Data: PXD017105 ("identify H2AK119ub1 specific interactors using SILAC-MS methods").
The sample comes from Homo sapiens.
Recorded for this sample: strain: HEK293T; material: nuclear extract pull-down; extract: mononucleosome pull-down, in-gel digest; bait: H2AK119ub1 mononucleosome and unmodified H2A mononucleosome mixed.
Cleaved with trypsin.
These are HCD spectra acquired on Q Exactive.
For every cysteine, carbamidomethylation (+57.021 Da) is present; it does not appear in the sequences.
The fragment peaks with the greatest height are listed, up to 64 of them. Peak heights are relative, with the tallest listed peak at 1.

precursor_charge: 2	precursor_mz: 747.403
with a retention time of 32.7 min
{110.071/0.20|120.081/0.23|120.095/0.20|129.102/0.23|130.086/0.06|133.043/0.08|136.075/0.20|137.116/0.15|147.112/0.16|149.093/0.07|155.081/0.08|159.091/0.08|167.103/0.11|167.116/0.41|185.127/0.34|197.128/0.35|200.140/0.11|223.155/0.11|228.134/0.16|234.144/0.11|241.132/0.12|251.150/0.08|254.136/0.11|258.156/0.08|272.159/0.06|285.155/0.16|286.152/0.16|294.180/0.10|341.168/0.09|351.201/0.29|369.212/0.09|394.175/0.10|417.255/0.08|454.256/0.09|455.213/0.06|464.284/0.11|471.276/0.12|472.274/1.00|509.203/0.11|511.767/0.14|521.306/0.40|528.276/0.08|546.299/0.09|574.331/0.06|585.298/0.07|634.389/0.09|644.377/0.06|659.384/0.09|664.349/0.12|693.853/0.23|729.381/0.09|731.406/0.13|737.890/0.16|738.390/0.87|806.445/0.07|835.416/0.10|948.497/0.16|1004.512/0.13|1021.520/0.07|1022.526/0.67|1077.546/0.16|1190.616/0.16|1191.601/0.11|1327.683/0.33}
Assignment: R[Label:13C(6)15N(4)]HIEIFTDLSSR[Label:13C(6)15N(4)] - very high
Modified residues: a heavy SILAC label on R1 and a heavy SILAC label on R12
Chemical formula: C52[13C]12H104N12[15N]8O20
Theoretical neutral mass: 1492.7901 Da
Explained intensity: 51%
Backbone bonds with an ion: 10 of 11
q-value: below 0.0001
Source protein: X-ray repair cross-complementing protein 5 (XRCC5, P13010)
Residues: 130-141
Protein's organism: Homo sapiens
Order not shown by the fragments: L9-S10
Peaks accounted for:
185.127 y(1)
272.159 y(2)
472.274 y(4)
835.416 y(7)
948.497 y(8)
1077.546 y(9)
1190.616 y(10)
1327.683 y(11)
664.349 y(11)^2+
417.255 b(3)
546.299 b(4)
659.384 b(5)
806.445 b(6)
454.256 b(7)^2+
1022.526 b(8)
511.767 b(8)^2+
167.116 y(1)-18
1004.512 b(8)-18
738.390 precursor-18^2+
223.155 int. HI-28
251.150 int. HI
110.071 imm(H)
120.081 imm(F)